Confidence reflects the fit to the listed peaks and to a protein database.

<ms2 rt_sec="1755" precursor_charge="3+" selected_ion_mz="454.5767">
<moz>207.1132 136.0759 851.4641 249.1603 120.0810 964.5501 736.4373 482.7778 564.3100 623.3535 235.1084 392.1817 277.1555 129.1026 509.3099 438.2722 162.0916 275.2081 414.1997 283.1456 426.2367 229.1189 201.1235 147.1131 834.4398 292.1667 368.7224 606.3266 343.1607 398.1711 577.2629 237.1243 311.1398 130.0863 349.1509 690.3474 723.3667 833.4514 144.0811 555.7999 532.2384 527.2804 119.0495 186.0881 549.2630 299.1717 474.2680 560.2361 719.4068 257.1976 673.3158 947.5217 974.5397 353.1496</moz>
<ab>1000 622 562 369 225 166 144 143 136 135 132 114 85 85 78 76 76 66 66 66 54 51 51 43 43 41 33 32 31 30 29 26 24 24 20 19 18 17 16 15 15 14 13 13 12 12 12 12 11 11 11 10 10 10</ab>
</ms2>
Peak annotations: {"imm F": 120.08, "y1-18": 129.10, "y1-17": 130.09, "imm Y": 136.08, "y1": 147.11, "NA internal": 186.09, "LD-28 internal": 201.12, "a2": 207.11, "LD internal": 229.12, "b2": 235.11, "YL-28 internal": 249.16, "y2-18": 257.20, "y2": 275.21, "YL internal": 277.16, "FY-28 internal": 283.15, "YK internal": 292.17, "LNA internal": 299.17, "FY internal": 311.14, "DLN internal": 343.16, "NAY internal": 349.15, "y6(2+)": 368.72, "YLD internal": 392.18, "b3": 398.17, "DLNA internal": 414.20, "y7(2+)": 426.24, "y3": 438.27, "y8-17(2+)": 474.27, "y8(2+)": 482.78, "y4": 509.31, "y9-17(2+)": 555.80, "y9(2+)": 564.31, "y5-17": 606.33, "y5": 623.35, "y6-17": 719.41, "y6": 736.44, "y7-18": 833.45, "y7-17": 834.44, "y7": 851.46, "y8-17": 947.52, "y8": 964.55}
Ranking:
1. SFYLDLNAYKK | confident
Mods: none; Calculated mass: 1360.7027 Da; Intensity explained: 95%; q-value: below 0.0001; Protein's organism: Methanococcus maripaludis; Residues the ladder does not order: S1-F2

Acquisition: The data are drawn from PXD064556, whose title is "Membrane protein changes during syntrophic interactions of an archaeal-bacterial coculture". Organisms in this study: Nitratidesulfovibrio vulgaris str. Hildenborough and Methanococcus maripaludis S2. The digestion used trypsin. How were the spectra acquired? On Orbitrap Exploris 480, using HCD.